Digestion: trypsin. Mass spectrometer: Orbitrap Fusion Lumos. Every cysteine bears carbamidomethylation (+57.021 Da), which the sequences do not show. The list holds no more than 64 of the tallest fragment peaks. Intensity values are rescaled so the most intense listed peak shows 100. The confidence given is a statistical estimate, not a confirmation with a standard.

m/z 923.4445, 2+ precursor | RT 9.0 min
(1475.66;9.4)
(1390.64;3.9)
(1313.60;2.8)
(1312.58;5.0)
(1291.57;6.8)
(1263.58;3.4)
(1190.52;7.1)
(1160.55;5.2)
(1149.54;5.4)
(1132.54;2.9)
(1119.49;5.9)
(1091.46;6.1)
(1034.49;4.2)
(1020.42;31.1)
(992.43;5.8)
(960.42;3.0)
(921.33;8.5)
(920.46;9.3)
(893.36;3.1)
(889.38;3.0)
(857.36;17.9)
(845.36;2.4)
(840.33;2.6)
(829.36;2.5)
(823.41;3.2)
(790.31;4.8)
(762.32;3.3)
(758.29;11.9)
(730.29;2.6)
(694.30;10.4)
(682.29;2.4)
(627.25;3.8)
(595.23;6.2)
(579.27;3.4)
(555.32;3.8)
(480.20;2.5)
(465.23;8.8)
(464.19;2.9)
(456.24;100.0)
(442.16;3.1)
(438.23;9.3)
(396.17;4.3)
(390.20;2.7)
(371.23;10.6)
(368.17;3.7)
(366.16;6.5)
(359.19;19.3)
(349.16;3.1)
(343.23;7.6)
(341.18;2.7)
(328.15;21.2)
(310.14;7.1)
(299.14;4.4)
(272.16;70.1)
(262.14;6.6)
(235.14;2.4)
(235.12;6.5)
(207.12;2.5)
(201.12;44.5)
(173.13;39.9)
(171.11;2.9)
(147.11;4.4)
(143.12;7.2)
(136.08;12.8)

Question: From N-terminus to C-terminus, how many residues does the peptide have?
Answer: The peptide has 16 residues.

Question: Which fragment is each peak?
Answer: y1 +K (147.11), y2 +D (262.14), y3 +P (359.19), y4 +P (456.24), y5 +V (555.32), y7 +HM (823.41), y8 +P (920.46), y9 +N (1034.49), y10 +D (1149.54), y11 +Y (1312.58), y12 +Y (1475.66), b2 +SI (201.12), b3 +A (272.16), b4 +V (371.23), b10 (1160.55), b11 +M (1291.57), b12 +V (1390.64), y3-H2O (341.18), y4-H2O (438.23), a2 (173.13), a4 (343.23), a10 (1132.54), a11 (1263.58), int(AV-CO) (143.12), int(AV) (171.11), int(PH-CO) (207.12), int(PH) (235.12), int(PPD) (310.14), int(NPH) (349.16), int(PHM) (366.16), int(HMV) (368.17), int(YYD) (442.16), int(DNPH) (464.19), int(PHMV) (465.23), int(NPHM) (480.20), immonium Y (136.08)

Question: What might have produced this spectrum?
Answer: SIAVYYDNPHMVPPDK, firm

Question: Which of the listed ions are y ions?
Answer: y1, y2, y3, y4, y5, y7, y8, y9, y10, y11 and y12.